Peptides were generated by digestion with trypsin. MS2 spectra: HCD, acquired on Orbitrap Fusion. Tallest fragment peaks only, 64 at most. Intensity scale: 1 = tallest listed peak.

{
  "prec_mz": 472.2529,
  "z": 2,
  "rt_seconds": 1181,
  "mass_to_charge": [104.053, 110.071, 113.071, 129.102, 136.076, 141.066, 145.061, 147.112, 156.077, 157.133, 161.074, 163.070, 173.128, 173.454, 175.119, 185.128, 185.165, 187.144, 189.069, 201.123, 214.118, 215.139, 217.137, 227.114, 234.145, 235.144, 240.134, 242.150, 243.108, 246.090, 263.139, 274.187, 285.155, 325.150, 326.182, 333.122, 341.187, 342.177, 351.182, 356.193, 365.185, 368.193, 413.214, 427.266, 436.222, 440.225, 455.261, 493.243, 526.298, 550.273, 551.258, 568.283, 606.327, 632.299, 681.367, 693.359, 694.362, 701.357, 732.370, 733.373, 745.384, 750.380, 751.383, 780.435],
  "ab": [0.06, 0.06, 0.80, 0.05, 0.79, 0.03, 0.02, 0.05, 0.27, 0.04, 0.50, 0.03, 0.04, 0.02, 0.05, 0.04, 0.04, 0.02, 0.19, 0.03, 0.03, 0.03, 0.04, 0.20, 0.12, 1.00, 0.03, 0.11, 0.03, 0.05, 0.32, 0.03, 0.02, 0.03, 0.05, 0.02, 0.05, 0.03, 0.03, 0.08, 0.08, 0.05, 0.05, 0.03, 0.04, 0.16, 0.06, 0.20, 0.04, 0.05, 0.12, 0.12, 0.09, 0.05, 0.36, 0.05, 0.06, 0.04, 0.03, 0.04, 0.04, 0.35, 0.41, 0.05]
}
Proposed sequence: YVIQNVAH (near certain)
Formula: C43H66N12O12 | Calculated mass: 942.4923 Da | Intensity explained: 49% | Bond coverage: 7 of 7 | Order not fixed by the main ion series: none
Matched peaks: 235.144 [a2] | 136.076 [immonium Y] | 681.367 [y6] | 263.139 [b2] | 156.077 [y1] | 227.114 [y2] | 440.225 [y4] | 568.283 [y5] | 551.258 [y5-NH3] | 242.150 [internal IQ] | 356.193 [internal IQN] | 110.071 [immonium H] | 455.261 [internal VIQN] | 413.214 [internal QNVA] | 780.435 [y7] | 341.187 [y6^2] | 326.182 [y3] | 342.177 [internal QNV] | 243.108 [internal QN] | 214.118 [internal NV] | 285.155 [internal NVA]